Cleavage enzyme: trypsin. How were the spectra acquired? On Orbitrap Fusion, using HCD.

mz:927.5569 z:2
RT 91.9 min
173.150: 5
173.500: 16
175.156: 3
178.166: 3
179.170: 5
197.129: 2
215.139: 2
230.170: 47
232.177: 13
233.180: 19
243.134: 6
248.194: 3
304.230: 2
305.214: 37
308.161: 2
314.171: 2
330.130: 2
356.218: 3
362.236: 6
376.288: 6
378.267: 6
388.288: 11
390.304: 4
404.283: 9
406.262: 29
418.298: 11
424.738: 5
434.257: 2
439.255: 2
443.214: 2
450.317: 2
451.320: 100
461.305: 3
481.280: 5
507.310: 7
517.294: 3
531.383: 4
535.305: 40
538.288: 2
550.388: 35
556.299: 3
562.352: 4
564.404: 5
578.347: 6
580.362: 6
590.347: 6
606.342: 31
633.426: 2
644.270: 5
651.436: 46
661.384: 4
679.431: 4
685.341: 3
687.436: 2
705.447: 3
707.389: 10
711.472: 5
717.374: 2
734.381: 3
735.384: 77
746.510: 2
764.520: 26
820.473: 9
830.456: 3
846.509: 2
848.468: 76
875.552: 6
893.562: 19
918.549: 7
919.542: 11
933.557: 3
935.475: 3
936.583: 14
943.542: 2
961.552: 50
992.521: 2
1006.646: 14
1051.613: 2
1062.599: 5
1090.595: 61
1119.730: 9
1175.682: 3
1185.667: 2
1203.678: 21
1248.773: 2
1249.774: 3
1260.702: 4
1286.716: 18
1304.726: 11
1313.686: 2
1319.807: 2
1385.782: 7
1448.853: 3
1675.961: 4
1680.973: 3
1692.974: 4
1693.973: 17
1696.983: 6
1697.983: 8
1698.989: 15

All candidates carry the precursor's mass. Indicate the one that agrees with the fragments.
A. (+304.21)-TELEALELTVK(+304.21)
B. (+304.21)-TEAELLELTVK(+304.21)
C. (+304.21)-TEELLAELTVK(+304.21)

The answer is B.

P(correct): 0.99
Ions assigned:
- 451.320: y1
- 735.384: b4
- 848.468: b5
- 1090.595: b7
- 961.552: b6
- 651.436: y3
- 535.305: b2
- 305.214: whole tag
- 550.388: y2
- 606.342: b3
- 406.262: b1
- 764.520: y4
- 1203.678: b8
- 893.562: y5
- 1286.716: b9-H2O
- 1006.646: y6
- 1304.726: b9
- 707.389: a4
- 820.473: a5
- 1119.730: y7
- 1385.782: b10-H2O
- 507.310: a2
- 918.549: precursor-H2O 2+
- 578.347: a3
- 378.267: a1
- 243.134: int EL
- 875.552: y5-H2O
- 1062.599: a7
- 356.218: int ELL
- 830.456: b5-H2O
- 517.294: b2-H2O
- 933.557: a6
- 1448.853: y10
- 1175.682: a8
- 1249.774: y8 13C
- 746.510: y4-H2O
- 443.214: int EAEL
- 215.139: int LT
- 1319.807: y9
- 1248.773: y8
- 330.130: int EAE
- 943.542: b6-H2O
- 717.374: b4-H2O
- 197.129: int LT-H2O
- 633.426: y3-H2O
- 1185.667: b8-H2O
- 314.171: int AEL